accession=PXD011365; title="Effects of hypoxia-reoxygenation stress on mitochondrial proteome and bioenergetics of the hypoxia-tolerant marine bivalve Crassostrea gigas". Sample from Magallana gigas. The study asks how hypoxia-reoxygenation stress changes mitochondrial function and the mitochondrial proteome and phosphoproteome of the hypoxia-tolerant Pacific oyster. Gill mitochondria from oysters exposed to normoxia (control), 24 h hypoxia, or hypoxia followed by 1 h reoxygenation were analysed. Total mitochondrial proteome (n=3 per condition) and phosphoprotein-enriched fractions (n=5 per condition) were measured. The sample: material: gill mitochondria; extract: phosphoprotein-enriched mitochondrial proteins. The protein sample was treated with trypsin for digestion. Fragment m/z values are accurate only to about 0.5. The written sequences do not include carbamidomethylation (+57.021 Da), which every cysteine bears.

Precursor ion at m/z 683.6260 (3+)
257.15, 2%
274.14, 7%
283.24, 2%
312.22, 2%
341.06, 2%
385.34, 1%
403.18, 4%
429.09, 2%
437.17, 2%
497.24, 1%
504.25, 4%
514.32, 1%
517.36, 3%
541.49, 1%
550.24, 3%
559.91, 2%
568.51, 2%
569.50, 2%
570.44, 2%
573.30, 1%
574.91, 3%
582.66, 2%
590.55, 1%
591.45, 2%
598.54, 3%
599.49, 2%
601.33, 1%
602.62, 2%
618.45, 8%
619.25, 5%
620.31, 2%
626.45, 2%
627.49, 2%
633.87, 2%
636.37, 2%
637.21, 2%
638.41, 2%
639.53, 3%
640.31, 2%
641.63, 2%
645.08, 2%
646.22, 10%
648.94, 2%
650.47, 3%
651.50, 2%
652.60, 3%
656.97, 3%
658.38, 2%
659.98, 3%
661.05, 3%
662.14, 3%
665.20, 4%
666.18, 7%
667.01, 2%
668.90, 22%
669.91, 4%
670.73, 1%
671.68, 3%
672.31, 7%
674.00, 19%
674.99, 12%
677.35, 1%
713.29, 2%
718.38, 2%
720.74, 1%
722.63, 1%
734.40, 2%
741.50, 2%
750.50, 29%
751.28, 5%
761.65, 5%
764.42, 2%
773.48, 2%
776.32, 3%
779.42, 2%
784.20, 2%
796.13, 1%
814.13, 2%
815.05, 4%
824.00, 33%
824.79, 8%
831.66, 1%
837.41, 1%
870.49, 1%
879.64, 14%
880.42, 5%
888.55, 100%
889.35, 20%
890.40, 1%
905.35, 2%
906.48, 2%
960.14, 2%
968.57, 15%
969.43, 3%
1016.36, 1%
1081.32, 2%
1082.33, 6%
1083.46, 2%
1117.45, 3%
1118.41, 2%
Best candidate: LCEFYTSDKGNDDQSNR
Estimated confidence: 99%
Close rivals: none close
PTMs: only the fixed ones
Error: +1.0 ppm
Share of listed intensity explained: 51%
Bonds covered: 9 of 16
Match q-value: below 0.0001
Neutral mass: 2047.856 Da
Order taken from the database: K9-D13, Q14-R17
Peak identities: 274.14 = b2, 403.18 = b3, 504.25 = y4, 517.36 = y9^2+, 550.24 = b4, 574.91 = y10^2+, 618.45 = y11^2+, 646.22 = y16^3+, 668.90 = y12^2+, 713.29 = b5, 750.50 = y13^2+, 773.48 = b13^2+, 824.00 = y14^2+, 879.64 = y15-H2O^2+, 888.55 = y15^2+, 968.57 = y16^2+